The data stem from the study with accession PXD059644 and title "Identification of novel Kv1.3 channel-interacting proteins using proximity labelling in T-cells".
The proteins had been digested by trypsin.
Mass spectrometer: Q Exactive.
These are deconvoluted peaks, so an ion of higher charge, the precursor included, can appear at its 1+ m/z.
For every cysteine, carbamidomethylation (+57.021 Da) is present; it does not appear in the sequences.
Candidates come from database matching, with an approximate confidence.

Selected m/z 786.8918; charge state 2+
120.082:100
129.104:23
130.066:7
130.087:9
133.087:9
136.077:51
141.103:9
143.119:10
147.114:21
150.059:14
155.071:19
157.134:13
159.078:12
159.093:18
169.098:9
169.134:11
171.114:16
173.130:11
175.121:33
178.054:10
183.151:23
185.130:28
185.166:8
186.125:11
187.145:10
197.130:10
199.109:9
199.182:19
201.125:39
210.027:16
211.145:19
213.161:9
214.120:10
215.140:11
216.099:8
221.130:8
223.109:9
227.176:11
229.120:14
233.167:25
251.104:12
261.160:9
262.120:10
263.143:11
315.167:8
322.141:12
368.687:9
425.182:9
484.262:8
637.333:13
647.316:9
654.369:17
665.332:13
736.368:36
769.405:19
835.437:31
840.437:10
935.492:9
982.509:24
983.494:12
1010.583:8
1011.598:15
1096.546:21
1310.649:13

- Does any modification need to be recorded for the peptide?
  No.

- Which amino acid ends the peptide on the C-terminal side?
  Methionine, M.

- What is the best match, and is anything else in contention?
  TPISEHAVFNVDLM (very high, 99%)

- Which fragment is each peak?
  {"y1": 150.06, "y2": 263.14, "b2": 199.11, "b6": 665.33, "b7": 736.37, "b7^2": 368.69, "b8": 835.44, "b9": 982.51, "b10": 1096.55, "b12": 1310.65, "b6-H2O": 647.32, "a2": 171.11, "a6": 637.33, "SEHA internal": 425.18, "imm. F": 120.08}

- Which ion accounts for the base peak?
  At m/z 120.082 the ion is imm. F, which denotes the immonium ion of phenylalanine.